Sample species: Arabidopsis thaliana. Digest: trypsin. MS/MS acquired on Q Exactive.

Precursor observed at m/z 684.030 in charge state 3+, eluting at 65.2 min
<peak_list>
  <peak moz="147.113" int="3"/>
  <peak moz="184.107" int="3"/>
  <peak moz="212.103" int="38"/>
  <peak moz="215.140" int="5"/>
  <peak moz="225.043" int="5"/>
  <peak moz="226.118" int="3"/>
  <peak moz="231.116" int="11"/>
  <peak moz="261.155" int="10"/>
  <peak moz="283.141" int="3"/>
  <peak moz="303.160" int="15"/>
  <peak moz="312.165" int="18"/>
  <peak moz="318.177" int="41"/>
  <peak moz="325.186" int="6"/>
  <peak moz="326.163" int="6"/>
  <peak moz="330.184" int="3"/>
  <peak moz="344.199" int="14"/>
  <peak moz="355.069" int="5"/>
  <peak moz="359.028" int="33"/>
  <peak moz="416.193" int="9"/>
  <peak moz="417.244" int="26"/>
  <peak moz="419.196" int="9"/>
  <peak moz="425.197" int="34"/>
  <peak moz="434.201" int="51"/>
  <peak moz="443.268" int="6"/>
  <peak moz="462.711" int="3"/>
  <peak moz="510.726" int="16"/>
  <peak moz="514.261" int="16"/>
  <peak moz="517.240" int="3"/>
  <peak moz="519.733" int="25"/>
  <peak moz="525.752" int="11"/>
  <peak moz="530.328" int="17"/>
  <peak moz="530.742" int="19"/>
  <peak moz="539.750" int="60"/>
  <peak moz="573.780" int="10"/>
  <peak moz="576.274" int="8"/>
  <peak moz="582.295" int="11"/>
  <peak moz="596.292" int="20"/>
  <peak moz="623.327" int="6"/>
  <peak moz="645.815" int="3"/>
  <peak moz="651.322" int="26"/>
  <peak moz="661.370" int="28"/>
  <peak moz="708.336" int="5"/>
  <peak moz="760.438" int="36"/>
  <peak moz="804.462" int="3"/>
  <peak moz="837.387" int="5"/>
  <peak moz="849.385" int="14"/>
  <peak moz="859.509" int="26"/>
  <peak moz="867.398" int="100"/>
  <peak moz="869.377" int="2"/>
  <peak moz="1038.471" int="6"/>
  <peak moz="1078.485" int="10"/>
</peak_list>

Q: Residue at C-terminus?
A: Residue: lysine (K).

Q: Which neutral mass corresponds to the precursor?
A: 2049.068 Da [(m/z − 1.00728) × 3].

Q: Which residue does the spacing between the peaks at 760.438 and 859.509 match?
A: The match is valine (V): gap 99.071, residue mass 99.068.

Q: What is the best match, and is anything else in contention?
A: ELRDHTDPNIVVMLVGNK, probability 0.99

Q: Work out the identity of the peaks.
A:
b7: 867.398
b9(2+): 539.750
b7(2+): 434.201
y3: 318.177
int. PN: 212.103
y7: 760.438
b7-H2O(2+): 425.197
y6: 661.370
y8: 859.509
y4: 417.244
b5: 651.322
b10(2+): 596.292
b9-H2O(2+): 530.742
y5: 530.328
b4: 514.261
int. VML: 344.199
b7-H2O: 849.385
int. VM: 231.116
y2: 261.155
b9: 1078.485
b5(2+): 326.163
a5: 623.327
int. PNI: 325.186
int. IVVM: 443.268
a2: 215.140
int. VVM: 330.184
int. PN-CO: 184.107
y1: 147.113
b11(2+): 645.815

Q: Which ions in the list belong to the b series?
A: b4, b5, b7, b9, b10 and b11.

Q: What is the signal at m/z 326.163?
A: What appears at m/z 326.163 is b5(2+), namely the first 5 residues (ELRDH), charge 2+.

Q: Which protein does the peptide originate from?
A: Ras-related protein RABA1d (RABA1D, Q9SN35), residues 110 to 127.